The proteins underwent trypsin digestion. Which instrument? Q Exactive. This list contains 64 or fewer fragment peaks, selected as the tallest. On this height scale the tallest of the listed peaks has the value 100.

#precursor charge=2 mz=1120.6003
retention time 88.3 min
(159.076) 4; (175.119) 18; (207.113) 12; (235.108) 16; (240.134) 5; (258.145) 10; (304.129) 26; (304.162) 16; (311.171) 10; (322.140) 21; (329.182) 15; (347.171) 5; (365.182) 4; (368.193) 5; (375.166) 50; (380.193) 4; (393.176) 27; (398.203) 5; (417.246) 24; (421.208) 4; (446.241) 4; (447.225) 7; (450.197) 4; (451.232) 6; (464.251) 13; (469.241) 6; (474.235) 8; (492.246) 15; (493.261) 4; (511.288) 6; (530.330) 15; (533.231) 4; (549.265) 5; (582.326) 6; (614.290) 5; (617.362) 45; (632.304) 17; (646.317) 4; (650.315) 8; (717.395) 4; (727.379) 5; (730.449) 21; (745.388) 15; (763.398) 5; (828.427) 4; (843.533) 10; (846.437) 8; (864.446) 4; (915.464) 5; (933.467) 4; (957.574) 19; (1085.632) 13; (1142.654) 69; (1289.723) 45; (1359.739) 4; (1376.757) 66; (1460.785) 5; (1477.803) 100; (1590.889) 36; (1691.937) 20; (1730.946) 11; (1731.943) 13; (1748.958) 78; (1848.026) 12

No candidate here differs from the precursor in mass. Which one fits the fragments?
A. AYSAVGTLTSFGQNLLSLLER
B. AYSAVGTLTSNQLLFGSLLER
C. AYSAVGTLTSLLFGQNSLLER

Answer: A (AYSAVGTLTSFGQNLLSLLER). Matches (b and y ions) = 25 for A, 21 for B and 21 for C.

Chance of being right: 99%
Ion assignments:
ion	m/z
internal SA	159.08
y1	175.12
a2	207.11
b2	235.11
internal SAV-H2O	240.13
internal SAV	258.15
b3-H2O	304.13
y2	304.16
b3	322.14
internal AVGT	329.18
a4	365.18
b4-H2O	375.17
b4	393.18
y3	417.25
internal YSAV	421.21
a5	464.25
b5-H2O	474.24
b5	492.25
y4	530.33
b6	549.27
y5	617.36
b7-H2O	632.30
b7	650.32
y6	730.45
b8-H2O	745.39
b8	763.40
y7	843.53
b9	864.45
b10-H2O	933.47
y8	957.57
y9	1085.63
y10	1142.65
y11	1289.72
y12-NH3	1359.74
y12	1376.76
y13-NH3	1460.79
y13	1477.80
y14	1590.89
y15	1691.94
y16-H2O	1730.95
y16-NH3	1731.94
y16	1748.96
y17	1848.03